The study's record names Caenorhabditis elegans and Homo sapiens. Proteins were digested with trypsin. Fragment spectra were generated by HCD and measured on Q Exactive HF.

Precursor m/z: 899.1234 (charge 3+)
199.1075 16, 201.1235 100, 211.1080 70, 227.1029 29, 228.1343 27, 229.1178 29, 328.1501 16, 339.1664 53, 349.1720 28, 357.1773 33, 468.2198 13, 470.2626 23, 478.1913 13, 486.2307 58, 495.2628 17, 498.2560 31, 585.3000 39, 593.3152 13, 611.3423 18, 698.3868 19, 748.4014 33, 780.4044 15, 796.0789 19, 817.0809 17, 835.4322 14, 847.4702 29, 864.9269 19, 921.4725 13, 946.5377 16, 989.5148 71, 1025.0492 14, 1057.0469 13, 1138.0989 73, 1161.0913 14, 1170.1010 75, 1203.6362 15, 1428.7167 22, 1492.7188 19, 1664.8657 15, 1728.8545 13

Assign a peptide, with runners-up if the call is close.
EVQPETGIIHVVEQM(ox)PGHIVHSDK
Match confidence: 99%

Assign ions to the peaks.
199.11	internal PE-CO
201.12	a2
211.11	b2-H2O
227.10	internal PE
228.13	internal VQ
229.12	b2
328.15	internal PET
339.17	b3-H2O
349.17	y3
357.18	b3
468.22	y4-H2O
486.23	y4
495.26	y9++
498.26	internal PETGI
585.30	y5
593.32	b11-H2O++
611.34	internal PETGII
698.39	y6
780.40	b14++
835.43	y7
864.93	y15++
921.47	y16++
989.51	y9
1025.05	y19-CH4SO++
1057.05	y19++
1138.10	y21-CH4SO++
1161.09	y21-H2O++
1170.10	y21++
1203.64	b11
1428.72	y13-CH4SO
1492.72	y13
1728.85	y15

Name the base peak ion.
That peak, m/z 201.1235, is a2: the first 2 residues (EV), charge 1+, minus CO.

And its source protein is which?
Putative phospholipase B-like 1 (Y37D8A.2, Q9XWV2, Caenorhabditis elegans), residues 349 to 372.